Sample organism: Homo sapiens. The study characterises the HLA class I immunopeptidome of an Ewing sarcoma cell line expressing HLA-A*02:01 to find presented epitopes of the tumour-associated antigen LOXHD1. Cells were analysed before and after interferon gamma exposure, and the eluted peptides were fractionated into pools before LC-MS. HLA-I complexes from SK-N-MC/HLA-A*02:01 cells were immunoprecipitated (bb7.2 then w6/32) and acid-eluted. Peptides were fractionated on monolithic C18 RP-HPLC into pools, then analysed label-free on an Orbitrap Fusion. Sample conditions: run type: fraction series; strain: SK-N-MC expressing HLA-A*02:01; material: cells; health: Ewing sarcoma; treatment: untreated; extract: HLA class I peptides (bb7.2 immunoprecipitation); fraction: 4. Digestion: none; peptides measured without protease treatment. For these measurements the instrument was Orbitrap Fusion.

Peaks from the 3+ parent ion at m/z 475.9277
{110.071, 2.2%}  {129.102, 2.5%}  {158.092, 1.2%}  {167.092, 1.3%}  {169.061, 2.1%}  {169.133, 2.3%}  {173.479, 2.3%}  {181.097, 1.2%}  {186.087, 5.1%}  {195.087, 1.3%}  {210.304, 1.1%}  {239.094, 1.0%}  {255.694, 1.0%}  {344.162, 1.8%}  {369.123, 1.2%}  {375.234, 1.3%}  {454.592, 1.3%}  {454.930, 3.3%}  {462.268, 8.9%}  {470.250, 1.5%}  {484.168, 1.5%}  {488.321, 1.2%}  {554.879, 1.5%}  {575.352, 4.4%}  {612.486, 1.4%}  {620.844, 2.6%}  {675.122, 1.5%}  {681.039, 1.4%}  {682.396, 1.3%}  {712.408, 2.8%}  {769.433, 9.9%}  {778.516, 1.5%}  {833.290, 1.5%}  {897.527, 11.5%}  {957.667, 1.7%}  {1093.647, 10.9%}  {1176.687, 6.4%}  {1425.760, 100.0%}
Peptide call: GQM(ox)PVKGHISIRS
P(correct): 99%
Modifications: oxidation on M3
Error: +3.8 ppm
Bond coverage: 8 of 12
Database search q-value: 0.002
Protein: Histone acetyltransferase KAT6A (KAT6A, Q92794)
Neutral mass: 1424.761 Da
Order not shown by the fragments: G1-Q2, P4-V5, I11-S13
Fragment matches:
ion	m/z
imm H	110.071
a2+	158.092
b2-NH3+	169.061
b2+	186.087
int(M(ox)PV)	344.162
y3+	375.234
p-CH4SO+++	454.592
y4+	462.268
p-NH3+++	470.250
y5+	575.352
y11++	620.844
y6+	712.408
y7+	769.433
y8+	897.527
y10+	1093.647
y11-CH4SO+	1176.687
p+	1425.760